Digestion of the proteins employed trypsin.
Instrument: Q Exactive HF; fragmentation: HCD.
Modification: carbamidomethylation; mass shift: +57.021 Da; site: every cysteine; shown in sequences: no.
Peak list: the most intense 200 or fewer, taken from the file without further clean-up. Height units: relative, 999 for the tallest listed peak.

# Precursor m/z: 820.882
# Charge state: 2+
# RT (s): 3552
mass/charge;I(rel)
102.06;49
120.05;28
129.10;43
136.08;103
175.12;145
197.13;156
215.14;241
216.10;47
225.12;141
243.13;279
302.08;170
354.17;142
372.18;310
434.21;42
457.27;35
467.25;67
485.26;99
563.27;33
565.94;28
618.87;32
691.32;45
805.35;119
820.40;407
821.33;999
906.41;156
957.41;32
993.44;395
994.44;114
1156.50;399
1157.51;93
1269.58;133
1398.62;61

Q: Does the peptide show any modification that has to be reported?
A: Negative.

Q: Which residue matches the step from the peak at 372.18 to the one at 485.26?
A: Measured gap 113.08 versus residue mass 113.08: a match to leucine or isoleucine (L/I).

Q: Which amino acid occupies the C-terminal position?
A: That is arginine (R).

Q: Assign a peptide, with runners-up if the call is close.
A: EIELYSTNQECVR
Conf.: 0.99
Next best: n/a

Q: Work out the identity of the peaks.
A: 102.06 [a1+], 136.08 [Y immonium], 175.12 [y1+], 215.14 [a2+], 216.10 [int(TN)], 225.12 [b2-H2O+], 243.13 [b2+], 354.17 [b3-H2O+], 372.18 [b3+], 434.21 [y3+], 457.27 [a4+], 467.25 [b4-H2O+], 485.26 [b4+], 563.27 [y4+], 691.32 [y5+], 805.35 [y6+], 906.41 [y7+], 993.44 [y8+], 994.44 [y8+ isotope], 1156.50 [y9+], 1157.51 [y9+ isotope], 1269.58 [y10+], 1398.62 [y11+]